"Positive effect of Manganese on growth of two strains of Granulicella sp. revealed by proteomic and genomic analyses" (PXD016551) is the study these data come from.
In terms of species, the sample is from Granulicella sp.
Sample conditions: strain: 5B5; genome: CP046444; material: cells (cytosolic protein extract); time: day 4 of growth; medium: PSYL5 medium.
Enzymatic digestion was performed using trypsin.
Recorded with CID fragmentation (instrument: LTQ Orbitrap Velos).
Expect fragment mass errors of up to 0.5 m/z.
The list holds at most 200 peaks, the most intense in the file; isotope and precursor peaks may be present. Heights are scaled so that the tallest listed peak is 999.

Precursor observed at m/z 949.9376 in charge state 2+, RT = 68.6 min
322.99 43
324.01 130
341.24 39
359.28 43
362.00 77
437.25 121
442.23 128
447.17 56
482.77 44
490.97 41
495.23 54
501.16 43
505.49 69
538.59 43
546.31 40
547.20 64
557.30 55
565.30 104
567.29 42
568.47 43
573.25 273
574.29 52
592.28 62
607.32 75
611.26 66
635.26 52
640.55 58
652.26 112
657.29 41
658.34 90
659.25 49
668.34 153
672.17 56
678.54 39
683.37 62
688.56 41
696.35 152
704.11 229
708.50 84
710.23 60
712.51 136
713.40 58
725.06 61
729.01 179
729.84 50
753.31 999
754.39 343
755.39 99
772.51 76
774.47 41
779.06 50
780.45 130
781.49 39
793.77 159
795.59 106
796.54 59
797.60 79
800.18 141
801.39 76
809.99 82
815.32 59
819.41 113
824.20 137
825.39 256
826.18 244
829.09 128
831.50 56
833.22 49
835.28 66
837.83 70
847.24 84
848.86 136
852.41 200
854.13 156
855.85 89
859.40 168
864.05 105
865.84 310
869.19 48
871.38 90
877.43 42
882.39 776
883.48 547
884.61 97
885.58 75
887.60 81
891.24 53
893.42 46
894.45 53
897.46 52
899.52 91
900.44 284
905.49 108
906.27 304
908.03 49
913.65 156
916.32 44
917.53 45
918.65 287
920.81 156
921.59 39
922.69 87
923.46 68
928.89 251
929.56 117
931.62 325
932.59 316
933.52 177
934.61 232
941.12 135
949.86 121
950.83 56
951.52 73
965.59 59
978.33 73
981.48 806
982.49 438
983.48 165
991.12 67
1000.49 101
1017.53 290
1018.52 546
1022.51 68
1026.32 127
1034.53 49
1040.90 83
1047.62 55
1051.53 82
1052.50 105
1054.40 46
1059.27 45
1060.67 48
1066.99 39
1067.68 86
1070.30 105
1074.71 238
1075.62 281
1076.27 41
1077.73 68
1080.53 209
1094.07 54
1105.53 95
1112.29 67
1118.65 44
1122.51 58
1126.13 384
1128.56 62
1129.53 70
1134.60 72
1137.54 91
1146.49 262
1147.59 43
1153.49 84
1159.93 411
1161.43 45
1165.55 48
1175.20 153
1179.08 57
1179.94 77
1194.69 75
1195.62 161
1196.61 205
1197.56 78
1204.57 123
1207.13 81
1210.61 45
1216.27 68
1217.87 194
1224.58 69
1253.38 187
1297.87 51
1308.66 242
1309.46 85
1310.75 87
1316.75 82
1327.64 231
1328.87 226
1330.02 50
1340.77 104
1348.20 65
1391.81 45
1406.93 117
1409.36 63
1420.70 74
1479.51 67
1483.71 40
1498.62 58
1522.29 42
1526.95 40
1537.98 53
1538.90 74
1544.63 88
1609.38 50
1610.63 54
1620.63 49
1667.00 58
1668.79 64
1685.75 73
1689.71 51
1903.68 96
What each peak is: y3 +FDR = 437.25 | y4 +Q = 565.30 | y5 +M = 696.35 | y6 +G = 753.31 | y7 +E = 882.39 | y8 +V = 981.48 | y9 +V = 1080.53 | y10 +D = 1195.62 | y11 +L = 1308.66 | y15^2 = 899.52 | b7 = 819.41 | b9 +VV = 1017.53 | b10 +E = 1146.49 | b5-18 = 573.25 | b8-18 = 900.44 | b9-17 = 1000.49 | b10-18 = 1128.56 | b10-17 = 1129.53 | prec-18^2 = 941.12 | y6 M+1 = 754.39 | y7 M+1 = 883.48 | y8 M+1 = 982.49 | b10 M+1 = 1147.59 | y11 M+1 = 1309.46
Candidate: TMETQLDVVEGMQFDR - firm, 99%
Modifications: none
Precursor mass error: +3.0 ppm
Bonds covered: 10 of 15
Neutral mass: 1897.861 Da
Order not shown by the fragments: M2-Q5, F14-R16